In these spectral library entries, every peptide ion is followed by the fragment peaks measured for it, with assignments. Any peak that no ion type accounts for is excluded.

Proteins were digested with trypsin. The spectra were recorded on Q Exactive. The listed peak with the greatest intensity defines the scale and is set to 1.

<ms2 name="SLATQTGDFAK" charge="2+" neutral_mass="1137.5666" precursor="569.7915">
<x>101.0708 120.0811 129.1026 130.0868 147.1130 173.0924 173.1287 201.1236 212.1044 218.1501 230.1139 272.1591 274.1031 365.2186 537.2654 638.3139 867.4167 938.4460</x>
<abundance>0.08 0.27 0.37 0.04 0.14 0.04 1.00 0.39 0.02 0.04 0.10 0.03 0.05 0.12 0.12 0.21 0.05 0.08</abundance>
<ion>"imm(Q)" "imm(F)" "y1-H2O" "y1-NH3" "y1" "int(AT)" "a2" "b2" "int(TQ-H2O)" "y2" "int(TQ)" "b3" "int(TGD)" "y3" "y5" "y6" "y8" "y9"</ion>
</ms2>
Match confidence: firm

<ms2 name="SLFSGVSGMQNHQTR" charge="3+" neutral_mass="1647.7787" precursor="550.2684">
<x>101.0706 110.0719 120.0813 173.1292 175.1201 183.1134 201.1242 226.1190 244.1292 276.1645 541.2856 655.3284 783.3832 971.4453 1058.4836</x>
<abundance>0.10 0.06 1.00 0.49 0.22 0.17 0.36 0.03 0.03 0.04 0.07 0.08 0.04 0.08 0.23</abundance>
<ion>"imm(Q)" "imm(H)" "imm(F)" "a2" "y1" "b2-H2O" "b2" "int(SGV-H2O)" "int(SGV)" "y2" "y4" "y5" "y6" "y8" "y9"</ion>
</ms2>
Match confidence: firm

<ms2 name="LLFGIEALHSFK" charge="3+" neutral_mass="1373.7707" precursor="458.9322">
<x>110.0716 120.0811 129.1023 143.1178 147.1129 171.1127 199.1811 205.0969 225.0983 227.1752 351.7006 381.2169 518.2665 831.4286 1001.5333</x>
<abundance>0.34 1.00 0.13 0.22 0.07 0.06 0.60 0.12 0.06 0.18 0.04 0.04 0.09 0.23 0.10</abundance>
<ion>"imm(H)" "imm(F)" "y1-H2O" "int(GI-CO)" "y1" "int(GI)" "a2" "int(FG)" "int(HS)" "b2" "y6++" "y3" "y4" "y7" "y9"</ion>
</ms2>
Match confidence: firm